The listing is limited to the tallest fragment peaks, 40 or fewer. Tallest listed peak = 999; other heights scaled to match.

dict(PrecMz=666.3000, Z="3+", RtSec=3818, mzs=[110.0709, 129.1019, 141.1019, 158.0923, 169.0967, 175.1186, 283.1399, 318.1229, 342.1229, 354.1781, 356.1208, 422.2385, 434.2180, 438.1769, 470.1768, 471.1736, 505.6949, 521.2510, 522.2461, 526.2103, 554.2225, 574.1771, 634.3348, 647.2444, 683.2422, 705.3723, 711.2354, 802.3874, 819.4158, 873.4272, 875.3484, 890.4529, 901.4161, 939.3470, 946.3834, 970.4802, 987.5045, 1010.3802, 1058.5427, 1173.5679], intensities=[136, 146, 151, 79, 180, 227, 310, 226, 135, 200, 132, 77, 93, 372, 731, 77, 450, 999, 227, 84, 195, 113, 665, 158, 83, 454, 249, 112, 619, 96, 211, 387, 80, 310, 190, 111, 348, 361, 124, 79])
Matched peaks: {"110.0709": "Imm-H", "141.1019": "int. AP-CO", "158.0923": "y_1-NH3", "169.0967": "int. AP", "175.1186": "y_1", "283.1399": "int. PAN", "318.1229": "y_2-NH3", "354.1781": "int. APAN", "356.1208": "b_5 2+", "434.2180": "y_3", "470.1768": "b_7 2+", "505.6949": "b_8 2+", "521.2510": "y_4", "526.2103": "int. C(cam)HLD", "554.2225": "b_9 2+", "574.1771": "b_4", "634.3348": "y_5", "683.2422": "a_5", "705.3723": "y_6", "711.2354": "b_5", "802.3874": "y_7-NH3", "819.4158": "y_7", "873.4272": "y_8-NH3", "875.3484": "b_7-CH4SO", "890.4529": "y_8", "939.3470": "b_7", "946.3834": "b_8-CH4SO", "970.4802": "y_9-NH3", "987.5045": "y_9", "1010.3802": "b_8", "1058.5427": "y_10", "1173.5679": "y_11"}
Peptide call: (fo)-TM(ox)HC(cam)HLDAPANAISVC(cam)R
Posterior probability: 85%
Lower-ranked matches: none close
Backbone bonds with an ion: 12 of 16; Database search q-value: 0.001; Protein's organism: Homo sapiens; Order not fixed by the main ion series: T1-C4, V15-C16

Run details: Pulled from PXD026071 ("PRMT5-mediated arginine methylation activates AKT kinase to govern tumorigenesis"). The origin of the sample is Homo sapiens. Sample details: strain: HEK293T; material: cells; genotype: HA-AKT1 overexpression; time: 48 h post transfection; extract: HA immunoprecipitation, AKT1 gel band. The proteins underwent trypsin digestion. Instrument used: Orbitrap Fusion Lumos. Fragmentation used: HCD.